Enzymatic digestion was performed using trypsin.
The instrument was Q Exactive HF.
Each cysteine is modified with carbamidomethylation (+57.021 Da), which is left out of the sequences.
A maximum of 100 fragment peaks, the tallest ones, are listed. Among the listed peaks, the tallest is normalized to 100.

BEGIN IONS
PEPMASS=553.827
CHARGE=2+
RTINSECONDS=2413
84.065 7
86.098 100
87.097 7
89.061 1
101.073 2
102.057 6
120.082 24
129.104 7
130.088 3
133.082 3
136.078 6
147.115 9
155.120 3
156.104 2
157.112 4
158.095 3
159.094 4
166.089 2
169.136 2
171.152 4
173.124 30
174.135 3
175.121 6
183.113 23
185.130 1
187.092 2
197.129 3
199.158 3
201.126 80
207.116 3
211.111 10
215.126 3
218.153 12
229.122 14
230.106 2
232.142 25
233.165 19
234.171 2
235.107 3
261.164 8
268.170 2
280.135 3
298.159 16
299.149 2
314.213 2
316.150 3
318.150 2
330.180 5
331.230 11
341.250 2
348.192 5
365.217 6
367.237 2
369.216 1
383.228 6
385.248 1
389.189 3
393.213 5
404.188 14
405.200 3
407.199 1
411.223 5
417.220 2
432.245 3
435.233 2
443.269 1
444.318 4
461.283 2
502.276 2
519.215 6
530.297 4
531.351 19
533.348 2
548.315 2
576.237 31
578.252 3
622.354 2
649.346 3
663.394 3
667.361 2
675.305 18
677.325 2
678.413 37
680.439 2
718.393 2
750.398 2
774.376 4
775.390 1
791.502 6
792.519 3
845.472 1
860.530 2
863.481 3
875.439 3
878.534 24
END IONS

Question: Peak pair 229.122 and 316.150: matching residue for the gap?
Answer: For a gap of 87.028, the match is serine (S), with residue mass 87.032.

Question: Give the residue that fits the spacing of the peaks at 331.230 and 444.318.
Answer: A difference of 113.088 is observed; it matches leucine or isoleucine (L/I), residue mass 113.084.

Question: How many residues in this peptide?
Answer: Its length is 10 residues.

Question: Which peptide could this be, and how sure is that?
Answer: EVSLFSILAK
Assignment confidence: 99%
Could also be: none in contention

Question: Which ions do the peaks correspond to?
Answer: 86.098 = immonium L/I, 201.126 = a2, 678.413 = y6, 120.082 = immonium F, 878.534 = y8, 531.351 = y5, 229.122 = b2, 218.153 = y2, 331.230 = y3, 211.111 = b2-H2O, 147.115 = y1, 102.057 = a1, 791.502 = y7, 411.223 = b4-H2O, 330.180 = internal SLF-H2O, 348.192 = internal SLF, 444.318 = y4, 130.088 = y1-NH3, 235.107 = internal FS, 316.150 = b3, 314.213 = y3-NH3, 860.530 = y8-H2O, 185.130 = internal LA

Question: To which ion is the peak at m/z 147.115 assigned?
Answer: Identity of m/z 147.115: y1 - the last residue (K), charge 1+.

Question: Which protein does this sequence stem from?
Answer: 7-carboxy-7-deazaguanine synthase (queE, P64555), residues 51 to 60.